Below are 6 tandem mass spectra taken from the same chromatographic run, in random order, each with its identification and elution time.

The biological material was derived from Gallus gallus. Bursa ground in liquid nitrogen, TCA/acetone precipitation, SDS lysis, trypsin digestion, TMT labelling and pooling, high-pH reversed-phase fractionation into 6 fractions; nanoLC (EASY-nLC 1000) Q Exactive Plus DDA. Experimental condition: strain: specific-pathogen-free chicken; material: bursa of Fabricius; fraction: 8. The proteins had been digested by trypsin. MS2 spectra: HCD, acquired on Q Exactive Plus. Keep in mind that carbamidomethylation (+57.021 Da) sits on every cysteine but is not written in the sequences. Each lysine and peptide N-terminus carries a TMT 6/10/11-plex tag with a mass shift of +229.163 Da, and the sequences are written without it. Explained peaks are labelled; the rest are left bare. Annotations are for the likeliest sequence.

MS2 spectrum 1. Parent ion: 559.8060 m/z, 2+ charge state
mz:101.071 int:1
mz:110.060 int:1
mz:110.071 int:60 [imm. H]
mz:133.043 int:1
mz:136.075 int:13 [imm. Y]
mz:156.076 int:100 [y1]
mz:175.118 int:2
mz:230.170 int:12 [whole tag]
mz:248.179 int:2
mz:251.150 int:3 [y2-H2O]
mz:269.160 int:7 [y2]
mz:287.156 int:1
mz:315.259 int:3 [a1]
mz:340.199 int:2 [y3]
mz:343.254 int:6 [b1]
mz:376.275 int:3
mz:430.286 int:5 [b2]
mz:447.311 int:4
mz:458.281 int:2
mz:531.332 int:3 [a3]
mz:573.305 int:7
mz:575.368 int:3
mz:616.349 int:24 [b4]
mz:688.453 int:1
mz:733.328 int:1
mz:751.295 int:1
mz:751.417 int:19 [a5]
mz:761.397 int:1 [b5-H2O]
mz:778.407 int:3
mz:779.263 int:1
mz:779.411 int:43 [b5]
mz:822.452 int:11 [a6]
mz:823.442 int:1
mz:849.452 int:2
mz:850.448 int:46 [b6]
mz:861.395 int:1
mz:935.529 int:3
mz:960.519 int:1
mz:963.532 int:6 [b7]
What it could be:
1) LSEGYAIH (prob. 99%)
RT: 17.7 min

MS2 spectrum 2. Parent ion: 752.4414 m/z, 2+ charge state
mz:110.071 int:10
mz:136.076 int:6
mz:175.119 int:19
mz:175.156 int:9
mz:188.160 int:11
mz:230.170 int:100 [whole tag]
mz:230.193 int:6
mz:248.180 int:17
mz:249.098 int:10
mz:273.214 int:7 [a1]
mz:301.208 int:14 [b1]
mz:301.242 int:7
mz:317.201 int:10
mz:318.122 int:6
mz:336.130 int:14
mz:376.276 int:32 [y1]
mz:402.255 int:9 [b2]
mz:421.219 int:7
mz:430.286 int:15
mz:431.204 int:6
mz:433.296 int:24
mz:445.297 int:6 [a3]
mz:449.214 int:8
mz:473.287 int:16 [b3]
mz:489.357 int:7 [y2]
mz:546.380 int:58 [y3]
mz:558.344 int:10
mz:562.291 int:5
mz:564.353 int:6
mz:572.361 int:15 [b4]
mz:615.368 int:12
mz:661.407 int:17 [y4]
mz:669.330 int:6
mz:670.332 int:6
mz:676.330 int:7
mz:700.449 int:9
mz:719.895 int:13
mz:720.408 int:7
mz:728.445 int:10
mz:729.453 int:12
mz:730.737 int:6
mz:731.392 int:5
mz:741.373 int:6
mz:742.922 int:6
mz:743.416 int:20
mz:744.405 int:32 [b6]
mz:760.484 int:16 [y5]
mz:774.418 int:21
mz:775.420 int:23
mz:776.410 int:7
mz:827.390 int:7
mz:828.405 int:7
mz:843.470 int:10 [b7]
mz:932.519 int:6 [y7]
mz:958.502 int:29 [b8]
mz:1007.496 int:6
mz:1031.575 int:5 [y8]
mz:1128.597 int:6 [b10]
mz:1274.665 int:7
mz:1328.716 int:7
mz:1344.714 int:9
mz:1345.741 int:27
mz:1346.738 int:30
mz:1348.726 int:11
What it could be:
1) ATAVGDVN(deam)GLK (prob. 99%)
RT: 19.4 min

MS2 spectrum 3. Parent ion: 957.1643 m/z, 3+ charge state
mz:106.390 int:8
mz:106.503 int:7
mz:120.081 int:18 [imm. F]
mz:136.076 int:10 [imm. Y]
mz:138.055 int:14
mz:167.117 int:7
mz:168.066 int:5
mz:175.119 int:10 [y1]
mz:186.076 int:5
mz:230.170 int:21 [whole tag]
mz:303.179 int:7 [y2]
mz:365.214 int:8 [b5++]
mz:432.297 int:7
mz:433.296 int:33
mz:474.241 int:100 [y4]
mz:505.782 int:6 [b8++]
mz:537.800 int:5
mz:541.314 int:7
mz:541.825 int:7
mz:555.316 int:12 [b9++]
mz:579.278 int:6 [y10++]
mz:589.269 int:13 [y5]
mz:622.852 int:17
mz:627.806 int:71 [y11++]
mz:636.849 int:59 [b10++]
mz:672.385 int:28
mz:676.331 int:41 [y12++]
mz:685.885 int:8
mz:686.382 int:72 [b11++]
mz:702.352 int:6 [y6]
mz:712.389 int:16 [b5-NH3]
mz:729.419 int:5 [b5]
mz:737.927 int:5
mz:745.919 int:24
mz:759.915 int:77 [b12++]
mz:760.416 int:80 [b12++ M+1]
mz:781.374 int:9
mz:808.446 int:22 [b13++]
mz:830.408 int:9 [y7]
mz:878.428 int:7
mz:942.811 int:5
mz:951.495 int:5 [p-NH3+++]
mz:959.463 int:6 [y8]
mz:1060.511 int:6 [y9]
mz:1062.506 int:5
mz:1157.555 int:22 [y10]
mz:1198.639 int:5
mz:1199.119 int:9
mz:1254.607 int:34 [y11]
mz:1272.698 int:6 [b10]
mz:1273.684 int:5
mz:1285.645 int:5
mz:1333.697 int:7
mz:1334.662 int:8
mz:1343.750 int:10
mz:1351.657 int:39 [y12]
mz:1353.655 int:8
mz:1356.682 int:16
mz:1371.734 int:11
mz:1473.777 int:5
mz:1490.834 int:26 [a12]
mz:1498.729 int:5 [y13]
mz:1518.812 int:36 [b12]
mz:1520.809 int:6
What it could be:
1) ASNARPPSVYVFPPPTEQLN(deam)GNQR (prob. 99%)
RT: 24.9 min

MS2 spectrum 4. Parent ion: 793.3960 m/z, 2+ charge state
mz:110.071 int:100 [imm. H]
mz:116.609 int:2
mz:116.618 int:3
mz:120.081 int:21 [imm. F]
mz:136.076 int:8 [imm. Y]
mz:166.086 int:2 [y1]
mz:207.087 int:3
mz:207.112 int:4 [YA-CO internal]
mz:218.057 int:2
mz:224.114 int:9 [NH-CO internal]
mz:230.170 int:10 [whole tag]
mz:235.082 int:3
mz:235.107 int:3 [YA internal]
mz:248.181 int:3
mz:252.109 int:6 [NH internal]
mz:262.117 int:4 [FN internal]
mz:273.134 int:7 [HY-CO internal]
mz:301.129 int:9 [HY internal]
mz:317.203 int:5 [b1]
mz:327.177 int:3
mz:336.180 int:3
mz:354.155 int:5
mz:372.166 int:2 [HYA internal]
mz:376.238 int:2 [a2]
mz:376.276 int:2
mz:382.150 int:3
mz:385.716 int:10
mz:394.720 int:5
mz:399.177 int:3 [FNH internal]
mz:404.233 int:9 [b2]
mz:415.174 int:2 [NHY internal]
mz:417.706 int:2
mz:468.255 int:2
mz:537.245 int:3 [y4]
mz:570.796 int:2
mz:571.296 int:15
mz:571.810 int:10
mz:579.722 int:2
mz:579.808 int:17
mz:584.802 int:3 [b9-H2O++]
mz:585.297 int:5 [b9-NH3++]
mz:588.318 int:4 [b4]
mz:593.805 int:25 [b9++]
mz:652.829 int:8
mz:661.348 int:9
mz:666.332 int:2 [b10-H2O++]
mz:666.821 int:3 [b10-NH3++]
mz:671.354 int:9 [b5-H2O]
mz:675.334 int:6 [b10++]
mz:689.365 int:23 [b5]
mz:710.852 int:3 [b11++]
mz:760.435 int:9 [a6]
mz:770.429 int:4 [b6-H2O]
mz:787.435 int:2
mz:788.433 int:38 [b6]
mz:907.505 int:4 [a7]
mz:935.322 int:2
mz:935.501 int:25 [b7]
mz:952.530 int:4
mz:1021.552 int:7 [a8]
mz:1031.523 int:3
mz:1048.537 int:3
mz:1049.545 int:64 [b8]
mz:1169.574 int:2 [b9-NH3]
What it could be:
1) SSPSTVFNHYAF (prob. 99%)
RT: 25.7 min

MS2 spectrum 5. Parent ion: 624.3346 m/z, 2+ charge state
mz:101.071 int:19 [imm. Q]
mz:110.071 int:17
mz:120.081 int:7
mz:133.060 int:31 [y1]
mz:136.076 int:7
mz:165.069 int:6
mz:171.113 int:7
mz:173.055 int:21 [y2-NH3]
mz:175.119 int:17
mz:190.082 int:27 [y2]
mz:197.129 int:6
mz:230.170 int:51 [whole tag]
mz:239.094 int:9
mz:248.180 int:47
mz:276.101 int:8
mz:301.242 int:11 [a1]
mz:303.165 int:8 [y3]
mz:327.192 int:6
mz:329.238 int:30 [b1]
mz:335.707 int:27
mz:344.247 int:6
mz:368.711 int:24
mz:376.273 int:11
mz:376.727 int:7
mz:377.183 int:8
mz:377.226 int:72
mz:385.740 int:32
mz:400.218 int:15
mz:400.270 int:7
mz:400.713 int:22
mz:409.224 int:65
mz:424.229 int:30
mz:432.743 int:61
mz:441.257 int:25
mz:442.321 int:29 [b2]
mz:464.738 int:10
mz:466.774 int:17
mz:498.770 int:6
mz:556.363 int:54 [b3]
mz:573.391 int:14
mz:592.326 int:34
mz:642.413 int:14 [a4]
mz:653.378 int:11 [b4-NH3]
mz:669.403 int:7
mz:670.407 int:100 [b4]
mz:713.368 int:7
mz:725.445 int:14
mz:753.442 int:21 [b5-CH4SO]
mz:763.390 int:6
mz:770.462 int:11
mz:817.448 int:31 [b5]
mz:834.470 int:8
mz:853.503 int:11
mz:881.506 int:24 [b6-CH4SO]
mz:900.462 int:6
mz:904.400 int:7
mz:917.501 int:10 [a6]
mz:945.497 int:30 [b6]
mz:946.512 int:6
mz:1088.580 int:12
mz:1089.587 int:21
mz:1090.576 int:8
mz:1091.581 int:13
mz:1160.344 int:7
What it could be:
1) VLNNM(ox)QIGN (prob. 99%)
RT: 18.4 min

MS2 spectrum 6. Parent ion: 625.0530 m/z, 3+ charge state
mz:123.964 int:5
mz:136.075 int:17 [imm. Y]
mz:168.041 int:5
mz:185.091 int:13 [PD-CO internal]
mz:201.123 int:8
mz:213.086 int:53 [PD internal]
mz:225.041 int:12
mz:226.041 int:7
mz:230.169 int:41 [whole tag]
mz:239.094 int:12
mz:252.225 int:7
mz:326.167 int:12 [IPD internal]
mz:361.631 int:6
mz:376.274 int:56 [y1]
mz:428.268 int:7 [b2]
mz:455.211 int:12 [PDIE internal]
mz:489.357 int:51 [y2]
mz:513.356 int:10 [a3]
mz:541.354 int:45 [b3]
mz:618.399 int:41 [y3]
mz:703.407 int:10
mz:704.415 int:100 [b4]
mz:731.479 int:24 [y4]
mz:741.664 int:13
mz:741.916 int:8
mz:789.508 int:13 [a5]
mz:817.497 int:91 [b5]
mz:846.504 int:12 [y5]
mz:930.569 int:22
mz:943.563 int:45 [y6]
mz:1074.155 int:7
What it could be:
1) PTIYLIPDIELK (prob. 99%)
RT: 35.8 min